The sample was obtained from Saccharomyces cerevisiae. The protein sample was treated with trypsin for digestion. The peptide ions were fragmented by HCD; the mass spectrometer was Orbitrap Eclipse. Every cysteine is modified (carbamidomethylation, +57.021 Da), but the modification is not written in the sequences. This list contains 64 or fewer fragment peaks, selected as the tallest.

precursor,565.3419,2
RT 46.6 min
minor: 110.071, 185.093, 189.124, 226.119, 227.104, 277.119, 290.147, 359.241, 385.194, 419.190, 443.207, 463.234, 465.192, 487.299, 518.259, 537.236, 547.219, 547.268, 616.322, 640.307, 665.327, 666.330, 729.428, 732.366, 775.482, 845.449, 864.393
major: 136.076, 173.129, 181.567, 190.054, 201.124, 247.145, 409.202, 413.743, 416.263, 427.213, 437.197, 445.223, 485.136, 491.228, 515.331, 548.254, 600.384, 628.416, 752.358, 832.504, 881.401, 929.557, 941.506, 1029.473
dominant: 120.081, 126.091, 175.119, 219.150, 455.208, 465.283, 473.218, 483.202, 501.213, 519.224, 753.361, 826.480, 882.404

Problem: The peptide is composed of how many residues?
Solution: 9 residues in total.

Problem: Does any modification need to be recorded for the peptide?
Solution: Yes. Mods: acetylation on K7 and acetylation on K8.

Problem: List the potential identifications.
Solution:
1) ISPGFIK(+42.01)K(+42.01)R [90%]

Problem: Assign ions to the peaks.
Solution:
120.081 imm. F
126.091 imm. K(ac)-NH3
173.129 a2
175.119 y1
201.124 b2
465.283 y7++
515.331 y3
628.416 y4
775.482 y5
832.504 y6
929.557 y7

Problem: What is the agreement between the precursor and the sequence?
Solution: A theoretical m/z of 565.3400 puts the error at +3.3 ppm.